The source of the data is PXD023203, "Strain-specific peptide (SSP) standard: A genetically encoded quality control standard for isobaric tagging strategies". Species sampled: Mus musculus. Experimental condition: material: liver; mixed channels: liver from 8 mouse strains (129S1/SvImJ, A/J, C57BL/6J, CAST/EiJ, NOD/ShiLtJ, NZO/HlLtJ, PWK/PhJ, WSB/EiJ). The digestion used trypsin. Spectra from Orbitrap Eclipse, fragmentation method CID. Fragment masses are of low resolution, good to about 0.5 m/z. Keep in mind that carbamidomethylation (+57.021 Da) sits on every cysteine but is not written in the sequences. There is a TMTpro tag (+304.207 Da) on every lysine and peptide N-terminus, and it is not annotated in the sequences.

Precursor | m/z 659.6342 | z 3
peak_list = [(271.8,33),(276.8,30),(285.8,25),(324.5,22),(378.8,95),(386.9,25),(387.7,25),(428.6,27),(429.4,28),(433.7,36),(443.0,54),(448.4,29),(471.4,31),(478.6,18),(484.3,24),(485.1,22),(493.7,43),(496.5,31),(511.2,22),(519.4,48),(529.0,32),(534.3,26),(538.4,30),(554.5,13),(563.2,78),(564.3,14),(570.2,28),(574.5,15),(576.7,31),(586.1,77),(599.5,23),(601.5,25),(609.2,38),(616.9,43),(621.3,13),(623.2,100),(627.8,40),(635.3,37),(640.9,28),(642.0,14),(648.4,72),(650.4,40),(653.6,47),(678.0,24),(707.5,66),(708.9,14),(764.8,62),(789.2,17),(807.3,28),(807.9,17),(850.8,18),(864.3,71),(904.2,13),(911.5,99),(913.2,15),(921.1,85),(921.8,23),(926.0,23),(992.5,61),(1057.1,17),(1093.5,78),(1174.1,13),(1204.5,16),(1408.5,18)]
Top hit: QHADQTANEDDSEGR
Posterior probability: 0.99
PTMs: only the fixed ones; Chemical formula: C71[13C]7H122N24[15N]2O34; Theoretical neutral mass: 1975.8792 Da; Mass error: +0.8 ppm; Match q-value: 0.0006; Source protein: Bile acid receptor (Nr1h4, Q60641); Residues: 229-243; Taxon: Mus musculus; Stretches of unproven order: Q1-H2, A3-D4, S12-R15
Peak annotations: 285.8 = b2^2 | 378.8 = b4^2 | 443.0 = b5^2 | 448.4 = y4 | 529.0 = b7^2 | 563.2 = y5 | 564.3 = y5+i | 570.2 = b2 | 586.1 = b8^2 | 650.4 = b9^2 | 678.0 = y6 | 807.3 = y7 | 992.5 = y9 | 1093.5 = y10 | 1204.5 = y11-17